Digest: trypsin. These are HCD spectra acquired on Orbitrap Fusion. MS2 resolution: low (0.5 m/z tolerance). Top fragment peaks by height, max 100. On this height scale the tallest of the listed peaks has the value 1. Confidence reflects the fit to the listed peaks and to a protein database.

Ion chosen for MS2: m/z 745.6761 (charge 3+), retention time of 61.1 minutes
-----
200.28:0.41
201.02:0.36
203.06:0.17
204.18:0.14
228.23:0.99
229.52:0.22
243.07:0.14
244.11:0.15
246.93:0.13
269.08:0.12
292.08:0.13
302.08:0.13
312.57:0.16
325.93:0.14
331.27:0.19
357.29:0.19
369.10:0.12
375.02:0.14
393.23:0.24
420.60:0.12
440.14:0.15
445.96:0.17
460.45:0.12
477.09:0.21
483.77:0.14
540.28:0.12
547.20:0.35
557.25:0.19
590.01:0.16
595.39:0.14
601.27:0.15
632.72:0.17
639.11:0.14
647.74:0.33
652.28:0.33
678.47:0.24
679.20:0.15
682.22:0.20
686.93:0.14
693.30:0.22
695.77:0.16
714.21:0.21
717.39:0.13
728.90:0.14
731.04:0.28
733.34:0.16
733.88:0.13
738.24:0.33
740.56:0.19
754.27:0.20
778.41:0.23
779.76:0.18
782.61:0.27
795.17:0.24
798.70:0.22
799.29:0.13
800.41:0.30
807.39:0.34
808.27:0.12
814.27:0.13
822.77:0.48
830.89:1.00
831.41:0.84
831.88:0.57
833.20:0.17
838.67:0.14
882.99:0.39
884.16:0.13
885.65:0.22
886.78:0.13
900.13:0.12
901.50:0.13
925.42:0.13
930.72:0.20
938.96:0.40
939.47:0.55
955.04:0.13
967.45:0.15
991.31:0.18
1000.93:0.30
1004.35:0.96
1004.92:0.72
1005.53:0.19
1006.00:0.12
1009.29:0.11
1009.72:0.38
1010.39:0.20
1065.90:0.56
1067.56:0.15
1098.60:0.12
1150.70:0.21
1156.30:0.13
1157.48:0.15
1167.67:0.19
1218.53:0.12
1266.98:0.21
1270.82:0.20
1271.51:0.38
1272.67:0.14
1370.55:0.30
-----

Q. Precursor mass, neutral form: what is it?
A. (m/z − 1.00728) × 3 = 2234.006 Da.

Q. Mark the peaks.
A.
830.89: y15(2+)
228.23: b2
1004.35: y18(2+)
200.28: a2
938.96: y17(2+)
1009.72: y9
547.20: y5
807.39: y7
782.61: y14(2+)
678.47: y6
754.27: y13(2+)
557.25: b5-H2O
331.27: a3
357.29: y3-H2O
808.27: y7 iso1
540.28: b10(2+)

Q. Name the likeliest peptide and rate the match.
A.
* NIMDTPGHVNFSDEMTASLR	very strong, 99%

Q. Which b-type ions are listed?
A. b2 and b10.

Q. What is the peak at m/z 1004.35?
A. The peak at m/z 1004.35 is y18(2+): the last 18 residues (MDTPGHVNFSDEMTASLR), charge 2+.